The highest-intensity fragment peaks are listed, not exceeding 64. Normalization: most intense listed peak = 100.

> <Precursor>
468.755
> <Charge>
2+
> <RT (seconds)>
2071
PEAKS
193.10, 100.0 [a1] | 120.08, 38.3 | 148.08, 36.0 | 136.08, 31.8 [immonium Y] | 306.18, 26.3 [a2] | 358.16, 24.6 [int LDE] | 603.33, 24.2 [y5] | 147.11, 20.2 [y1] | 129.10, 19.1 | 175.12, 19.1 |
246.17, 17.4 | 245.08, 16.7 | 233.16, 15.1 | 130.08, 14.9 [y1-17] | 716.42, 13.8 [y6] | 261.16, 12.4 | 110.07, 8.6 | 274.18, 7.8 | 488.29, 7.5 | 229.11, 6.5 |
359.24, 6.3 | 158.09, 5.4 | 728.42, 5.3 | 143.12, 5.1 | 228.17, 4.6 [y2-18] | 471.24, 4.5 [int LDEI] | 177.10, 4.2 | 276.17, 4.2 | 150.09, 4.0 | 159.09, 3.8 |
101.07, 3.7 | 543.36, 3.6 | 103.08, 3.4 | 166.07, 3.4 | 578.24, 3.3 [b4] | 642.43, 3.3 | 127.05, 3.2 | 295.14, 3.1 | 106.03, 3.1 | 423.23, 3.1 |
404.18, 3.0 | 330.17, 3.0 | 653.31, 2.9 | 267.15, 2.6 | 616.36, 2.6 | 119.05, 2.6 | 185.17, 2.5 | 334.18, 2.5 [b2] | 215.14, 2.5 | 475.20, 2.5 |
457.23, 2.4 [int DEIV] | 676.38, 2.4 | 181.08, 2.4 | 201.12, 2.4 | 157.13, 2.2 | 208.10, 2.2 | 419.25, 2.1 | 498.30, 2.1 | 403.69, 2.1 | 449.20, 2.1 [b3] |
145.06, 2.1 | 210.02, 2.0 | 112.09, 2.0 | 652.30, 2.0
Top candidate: (cam)-YLDEIVK [strong]
Mods: carbamidomethylation on the N-terminus
Chemical formula: C43H69N9O14
Monoisotopic mass: 935.4964 Da
Explained intensity: 46%
Cleavages seen: 5 of 6
Protein: Nucleoprotein TPR (TPR, P12270)
Position in protein: 422-428
Precursor neutral mass: 935.495 Da

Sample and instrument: The sample analysed here came from Homo sapiens. Recorded for this sample: strain: U2OS; material: cells; genotype: stable expression of 3xFlag-tagged C3orf33; treatment: anti-Flag affinity purification; medium: DMEM high glucose with 10% FBS; extract: anti-Flag bead eluate (3xFlag peptide competition). Proteins were cut into peptides with trypsin. Data acquired on Q Exactive.